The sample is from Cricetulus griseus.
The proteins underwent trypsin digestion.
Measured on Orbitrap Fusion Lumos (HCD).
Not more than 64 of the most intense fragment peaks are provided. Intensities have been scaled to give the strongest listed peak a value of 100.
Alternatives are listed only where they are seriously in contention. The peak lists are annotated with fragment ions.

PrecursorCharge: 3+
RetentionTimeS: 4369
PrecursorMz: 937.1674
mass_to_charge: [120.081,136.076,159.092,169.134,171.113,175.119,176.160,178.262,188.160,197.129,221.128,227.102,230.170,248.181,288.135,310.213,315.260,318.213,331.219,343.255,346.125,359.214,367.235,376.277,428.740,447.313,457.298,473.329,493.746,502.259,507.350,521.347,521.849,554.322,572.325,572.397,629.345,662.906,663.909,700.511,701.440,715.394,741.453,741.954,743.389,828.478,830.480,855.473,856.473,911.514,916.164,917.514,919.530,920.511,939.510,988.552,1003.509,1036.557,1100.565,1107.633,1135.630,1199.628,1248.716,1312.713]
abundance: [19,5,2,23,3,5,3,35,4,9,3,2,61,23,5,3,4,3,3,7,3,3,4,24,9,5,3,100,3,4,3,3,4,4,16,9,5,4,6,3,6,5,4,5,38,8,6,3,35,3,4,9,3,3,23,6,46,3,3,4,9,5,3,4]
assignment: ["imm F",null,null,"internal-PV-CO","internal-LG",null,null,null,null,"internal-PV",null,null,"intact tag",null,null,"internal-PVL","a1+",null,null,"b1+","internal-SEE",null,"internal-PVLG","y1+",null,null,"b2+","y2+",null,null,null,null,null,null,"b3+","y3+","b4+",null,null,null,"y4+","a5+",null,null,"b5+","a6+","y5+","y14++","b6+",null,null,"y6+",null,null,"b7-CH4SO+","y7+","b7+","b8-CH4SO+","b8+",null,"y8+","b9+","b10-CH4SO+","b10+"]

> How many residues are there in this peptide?
Length: 22 residues.

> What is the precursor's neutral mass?
2808.480 Da, found by subtracting 1.00728 from the m/z and multiplying the difference by 3.

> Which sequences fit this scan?
[+229.1629]-LNDGNLM[+15.9949]PVLGFGTFASEEVPK[+229.1629]
Reliability: confident

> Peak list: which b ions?
b1, b2, b3, b4, b5, b6, b7, b8, b9 and b10.

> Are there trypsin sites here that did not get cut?
Missed sites: 0.

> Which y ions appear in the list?
y1, y2, y3, y4, y5, y6, y7, y8 and y14.

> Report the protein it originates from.
Prostaglandin-E(2) 9-reductase-like protein (H671_3g10253, A0A061I8A3), residues 98 to 119; number of other genes with the same peptide: 1.